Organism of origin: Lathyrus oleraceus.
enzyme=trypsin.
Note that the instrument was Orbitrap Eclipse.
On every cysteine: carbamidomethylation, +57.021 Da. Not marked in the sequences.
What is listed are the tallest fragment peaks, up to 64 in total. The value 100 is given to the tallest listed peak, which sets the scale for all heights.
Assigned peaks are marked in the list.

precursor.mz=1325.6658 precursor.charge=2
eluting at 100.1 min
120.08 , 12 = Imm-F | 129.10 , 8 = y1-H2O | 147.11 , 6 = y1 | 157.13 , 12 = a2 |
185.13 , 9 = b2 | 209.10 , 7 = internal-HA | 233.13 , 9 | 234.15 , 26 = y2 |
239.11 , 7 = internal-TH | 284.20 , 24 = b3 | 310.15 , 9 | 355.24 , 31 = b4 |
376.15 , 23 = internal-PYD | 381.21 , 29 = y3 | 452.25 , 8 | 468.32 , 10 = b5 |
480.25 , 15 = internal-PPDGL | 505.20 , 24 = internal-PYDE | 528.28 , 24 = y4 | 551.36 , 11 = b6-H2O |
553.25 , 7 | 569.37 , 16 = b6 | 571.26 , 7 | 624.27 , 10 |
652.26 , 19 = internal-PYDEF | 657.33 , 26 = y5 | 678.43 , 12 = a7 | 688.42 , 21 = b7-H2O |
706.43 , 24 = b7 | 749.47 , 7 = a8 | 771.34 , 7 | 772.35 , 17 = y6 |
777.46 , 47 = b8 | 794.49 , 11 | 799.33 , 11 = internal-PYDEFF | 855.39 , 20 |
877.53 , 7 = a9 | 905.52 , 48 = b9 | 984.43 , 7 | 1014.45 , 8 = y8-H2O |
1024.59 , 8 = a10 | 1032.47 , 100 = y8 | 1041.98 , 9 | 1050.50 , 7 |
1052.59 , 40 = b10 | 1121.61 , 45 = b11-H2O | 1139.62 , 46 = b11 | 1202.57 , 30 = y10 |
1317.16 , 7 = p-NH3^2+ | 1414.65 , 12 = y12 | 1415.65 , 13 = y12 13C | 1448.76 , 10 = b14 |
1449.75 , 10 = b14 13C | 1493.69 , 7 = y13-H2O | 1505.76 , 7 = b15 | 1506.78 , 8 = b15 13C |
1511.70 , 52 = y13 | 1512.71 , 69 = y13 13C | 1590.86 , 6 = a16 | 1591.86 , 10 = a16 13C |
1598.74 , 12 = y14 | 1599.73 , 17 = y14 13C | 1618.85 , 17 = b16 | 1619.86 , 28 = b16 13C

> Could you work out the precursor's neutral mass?
The m/z less the proton mass (1.00728), all multiplied by 2, is 2649.317 Da.

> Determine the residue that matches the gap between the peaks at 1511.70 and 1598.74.
The gap amounts to 87.04; the matching residue is serine (S) at residue mass 87.03.

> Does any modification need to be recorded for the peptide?
None.

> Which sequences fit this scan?
AIVALTHAQFSPPDGLPYDEFFSK (confidence 99%)

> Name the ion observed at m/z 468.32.
The ion at m/z 468.32 is b5, corresponding to the first 5 residues (AIVAL), charge 1+.

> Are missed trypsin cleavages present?
Zero.

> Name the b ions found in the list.
b2, b3, b4, b5, b6, b7, b8, b9, b10, b11, b14, b15 and b16.

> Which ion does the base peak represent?
m/z 1032.47 is labelled y8, which refers to the last 8 residues (PYDEFFSK), charge 1+.